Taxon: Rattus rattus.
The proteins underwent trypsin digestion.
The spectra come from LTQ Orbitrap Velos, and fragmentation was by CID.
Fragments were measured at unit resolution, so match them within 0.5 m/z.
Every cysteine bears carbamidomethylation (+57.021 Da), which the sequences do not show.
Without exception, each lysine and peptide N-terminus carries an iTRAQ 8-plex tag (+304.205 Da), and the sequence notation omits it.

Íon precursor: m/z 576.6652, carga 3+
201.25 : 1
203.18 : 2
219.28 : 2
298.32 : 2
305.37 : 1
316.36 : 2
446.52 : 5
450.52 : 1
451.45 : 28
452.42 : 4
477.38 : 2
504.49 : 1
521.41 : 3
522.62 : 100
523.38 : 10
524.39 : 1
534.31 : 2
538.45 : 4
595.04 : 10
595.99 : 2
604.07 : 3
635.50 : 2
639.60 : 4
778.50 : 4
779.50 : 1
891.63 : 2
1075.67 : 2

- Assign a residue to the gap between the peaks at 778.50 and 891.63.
  The step is 113.13; leucine or isoleucine (L/I) has residue mass 113.08 and matches it.

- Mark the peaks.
  - 451.45: y1
- 522.62: y2
- 635.50: y3
- 477.38: b2
- 778.50: b5
- 891.63: b6
- 446.52: b6++
- 604.07: b9++
- 639.60: b10++
- 538.45: b8-H2O++
- 595.04: b9-H2O++
- 452.42: y1 M+1
- 779.50: b5 M+1

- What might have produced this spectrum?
  GDGPFIDSLAK (near certain, 99%)

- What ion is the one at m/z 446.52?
  m/z 446.52 is assigned as b6++, that is, the first 6 residues (GDGPFI), charge 2+.